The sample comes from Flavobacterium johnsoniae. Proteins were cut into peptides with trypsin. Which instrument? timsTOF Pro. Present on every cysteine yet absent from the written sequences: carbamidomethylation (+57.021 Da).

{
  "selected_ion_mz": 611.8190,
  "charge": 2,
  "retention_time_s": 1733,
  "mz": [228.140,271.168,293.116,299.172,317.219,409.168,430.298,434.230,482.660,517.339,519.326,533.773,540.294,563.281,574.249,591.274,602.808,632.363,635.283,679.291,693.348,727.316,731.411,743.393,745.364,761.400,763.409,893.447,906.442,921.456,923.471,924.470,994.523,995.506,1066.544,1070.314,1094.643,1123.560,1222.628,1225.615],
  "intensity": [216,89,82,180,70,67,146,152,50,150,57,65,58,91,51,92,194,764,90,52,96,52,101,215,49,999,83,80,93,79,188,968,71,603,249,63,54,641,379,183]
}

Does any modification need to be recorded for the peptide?
Yes, as follows: deamidation on N7.

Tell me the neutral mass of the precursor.
By the relation M = (m/z − 1.00728) × 2, M is 1221.623 Da.

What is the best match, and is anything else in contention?
VGAAYEN(deam)SLLGK
Confidence in the match: 99%
Runners-up: none close

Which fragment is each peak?
y7: 761.400
y8: 924.470
y6: 632.363
y11: 1123.560
y9: 995.506
p: 1222.628
y10: 1066.544
y7-H2O: 743.393
p-H2O 2+: 602.808
b4: 299.172
y5: 517.339
y4: 430.298
y8-H2O: 906.442
b6: 591.274
a6: 563.281
internal YE: 293.116
y3: 317.219
y10 2+: 533.773

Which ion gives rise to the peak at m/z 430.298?
The ion observed at m/z 430.298 is y4. It represents the last 4 residues (LLGK), charge 1+.

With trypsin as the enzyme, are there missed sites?
None.

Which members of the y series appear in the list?
y3, y4, y5, y6, y7, y8, y9, y10 and y11.